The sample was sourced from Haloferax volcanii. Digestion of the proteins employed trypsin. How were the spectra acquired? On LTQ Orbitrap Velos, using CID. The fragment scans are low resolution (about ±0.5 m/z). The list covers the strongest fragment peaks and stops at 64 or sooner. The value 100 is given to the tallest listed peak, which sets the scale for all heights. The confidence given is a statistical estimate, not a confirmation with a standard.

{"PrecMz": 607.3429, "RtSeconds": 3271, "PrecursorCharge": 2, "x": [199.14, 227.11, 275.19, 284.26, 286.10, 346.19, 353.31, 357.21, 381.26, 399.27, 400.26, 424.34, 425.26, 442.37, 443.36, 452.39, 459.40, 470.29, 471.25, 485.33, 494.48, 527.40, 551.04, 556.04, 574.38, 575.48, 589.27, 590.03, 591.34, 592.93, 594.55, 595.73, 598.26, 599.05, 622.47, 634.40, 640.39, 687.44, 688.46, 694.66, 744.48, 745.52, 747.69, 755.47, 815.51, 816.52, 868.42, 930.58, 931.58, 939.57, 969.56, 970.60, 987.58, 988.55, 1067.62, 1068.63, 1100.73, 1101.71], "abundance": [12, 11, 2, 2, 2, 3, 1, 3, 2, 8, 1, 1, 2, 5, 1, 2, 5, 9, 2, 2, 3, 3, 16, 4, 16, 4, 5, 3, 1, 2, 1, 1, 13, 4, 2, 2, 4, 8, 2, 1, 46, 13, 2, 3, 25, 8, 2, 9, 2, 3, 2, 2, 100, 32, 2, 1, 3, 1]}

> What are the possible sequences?
LLGDAGLDLAGAK, secure, 99%

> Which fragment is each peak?
987.58: y11 | 744.48: y8 | 988.55: y11 isotope | 815.51: y9 | 551.04: y12 2+ | 574.38: y6 | 598.26: precursor-H2O 2+ | 745.52: y8 isotope | 199.14: a2 | 227.11: b2 | 470.29: b5 | 930.58: y10 | 816.52: y9 isotope | 399.27: b4 | 687.44: y7 | 459.40: y5 | 640.39: b7 | 575.48: y6 isotope | 1100.73: y12 | 527.40: b6 | 346.19: y4 | 494.48: y11 2+ | 755.47: b8 | 939.57: b10 | 275.19: y3 | 452.39: b5-H2O | 931.58: y10 isotope | 969.56: y11-H2O | 688.46: y7 isotope | 471.25: b5 isotope | 1067.62: b12 | 400.26: b4 isotope | 1068.63: b12 isotope | 1101.71: y12 isotope

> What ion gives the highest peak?
mz=987.58; ion=y11; description=the last 11 residues (GDAGLDLAGAK), charge 1+